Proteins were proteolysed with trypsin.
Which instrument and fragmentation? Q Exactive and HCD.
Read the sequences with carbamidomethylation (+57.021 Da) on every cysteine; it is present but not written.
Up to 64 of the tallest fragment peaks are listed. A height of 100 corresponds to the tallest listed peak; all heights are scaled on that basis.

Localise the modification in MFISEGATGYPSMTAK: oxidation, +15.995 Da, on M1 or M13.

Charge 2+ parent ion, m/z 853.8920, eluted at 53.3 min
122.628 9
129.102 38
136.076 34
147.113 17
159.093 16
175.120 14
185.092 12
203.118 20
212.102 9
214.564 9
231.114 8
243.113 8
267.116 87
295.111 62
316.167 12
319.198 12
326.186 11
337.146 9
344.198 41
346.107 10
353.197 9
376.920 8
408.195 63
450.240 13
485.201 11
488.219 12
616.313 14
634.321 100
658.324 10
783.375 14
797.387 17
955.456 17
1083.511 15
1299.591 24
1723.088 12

The answer is M1, corresponding to M(+15.99)FISEGATGYPSMTAK. The observation of b2 at 295.111, b3 at 408.195 and y6 at 634.321 is consistent with M1 and inconsistent with M13.

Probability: 99%
Fragment assignments:
129.10	y1-H2O
136.08	imm. Y
147.11	y1
185.09	internal PS
231.11	b2-CH4SO
267.12	a2
295.11	b2
319.20	y3
344.20	b3-CH4SO
408.20	b3
450.24	y4
488.22	internal PSMTA
616.31	y6-H2O
634.32	y6
797.39	y7
955.46	y9
1083.51	y11
1299.59	y13